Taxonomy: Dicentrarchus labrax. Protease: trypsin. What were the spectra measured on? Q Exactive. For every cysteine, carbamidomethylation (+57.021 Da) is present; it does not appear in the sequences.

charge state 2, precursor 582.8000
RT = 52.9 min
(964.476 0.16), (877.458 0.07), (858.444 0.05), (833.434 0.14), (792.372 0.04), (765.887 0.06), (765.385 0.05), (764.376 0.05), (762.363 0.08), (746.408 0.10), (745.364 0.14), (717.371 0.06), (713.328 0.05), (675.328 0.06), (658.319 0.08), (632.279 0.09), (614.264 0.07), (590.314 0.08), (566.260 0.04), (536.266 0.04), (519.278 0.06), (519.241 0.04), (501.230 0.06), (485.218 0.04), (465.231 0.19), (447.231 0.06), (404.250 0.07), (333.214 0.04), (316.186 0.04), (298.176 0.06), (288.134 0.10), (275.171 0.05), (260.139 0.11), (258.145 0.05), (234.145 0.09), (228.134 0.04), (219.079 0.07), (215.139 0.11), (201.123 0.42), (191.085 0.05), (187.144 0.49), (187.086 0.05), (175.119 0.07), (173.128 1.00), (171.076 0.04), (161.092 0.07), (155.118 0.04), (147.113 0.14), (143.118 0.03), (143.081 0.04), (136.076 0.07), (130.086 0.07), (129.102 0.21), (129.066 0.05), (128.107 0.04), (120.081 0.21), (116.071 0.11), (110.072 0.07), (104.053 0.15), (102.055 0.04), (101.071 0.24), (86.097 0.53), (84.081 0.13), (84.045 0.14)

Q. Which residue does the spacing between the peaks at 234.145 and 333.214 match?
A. Difference 99.069, in line with valine (V) (residue mass 99.068).

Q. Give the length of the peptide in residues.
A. 12 residues.

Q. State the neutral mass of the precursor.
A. It is 1163.585 Da, since (m/z − 1.00728) × 2 gives that value.

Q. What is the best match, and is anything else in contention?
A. TVMSGVADAVSK
How sure: secure

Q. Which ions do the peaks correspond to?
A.
- Imm-K-NH3, 84.081
- Imm-M, 104.053
- y1-H2O, 129.102
- y1-NH3, 130.086
- y1, 147.113
- a2, 173.128
- b2, 201.123
- internal-GVA, 228.134
- y2, 234.145
- internal-AVS, 258.145
- y3-NH3, 316.186
- y3, 333.214
- y4, 404.250
- y5, 519.278
- y6, 590.314
- y8, 746.408
- y9, 833.434
- y10, 964.476